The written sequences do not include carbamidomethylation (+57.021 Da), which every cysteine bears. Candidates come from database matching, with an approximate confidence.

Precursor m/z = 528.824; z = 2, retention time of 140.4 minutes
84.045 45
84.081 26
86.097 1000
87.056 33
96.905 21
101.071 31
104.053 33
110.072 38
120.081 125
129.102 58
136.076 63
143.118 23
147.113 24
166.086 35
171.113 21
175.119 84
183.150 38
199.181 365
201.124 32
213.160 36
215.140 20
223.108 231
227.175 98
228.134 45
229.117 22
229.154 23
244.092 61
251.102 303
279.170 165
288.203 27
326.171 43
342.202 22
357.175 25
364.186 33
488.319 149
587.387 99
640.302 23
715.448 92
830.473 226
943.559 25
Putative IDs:
1. LLDQVSILR (99%)
Chemical formula: C47H85N13O14
Calculated mass: 1055.6339 Da
Intensity explained: 63%
Cleavages seen: 7 of 8
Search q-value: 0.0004
Observed mass: 1055.633 Da
Residues whose order the peaks leave open: S6-I7
Peak identities: immonium Q-NH3 (84.045), immonium L/I (86.097), immonium Q (101.071), y1 (175.119), a2 (199.181), internal SI (201.124), b2 (227.175), internal QV (228.134), internal LD (229.117), internal DQ (244.092), y2 (288.203), b3 (342.202), internal LDQ (357.175), y4 (488.319), y5 (587.387), y6 (715.448), y7 (830.473), y8 (943.559)

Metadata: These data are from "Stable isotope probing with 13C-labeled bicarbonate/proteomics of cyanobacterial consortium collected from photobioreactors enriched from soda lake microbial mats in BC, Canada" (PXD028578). Derived from Phormidium sp. OSCR. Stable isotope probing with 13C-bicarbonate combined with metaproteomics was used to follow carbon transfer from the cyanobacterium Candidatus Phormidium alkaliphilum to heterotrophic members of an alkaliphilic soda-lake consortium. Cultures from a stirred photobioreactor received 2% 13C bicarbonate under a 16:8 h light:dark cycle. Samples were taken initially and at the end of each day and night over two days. Sample conditions: material: cell pellet; treatment: 13C-bicarbonate (2% 13C); setting: stirred photobioreactor, 16:8 h light:dark. Digest: trypsin. Measured on Q Exactive (HCD).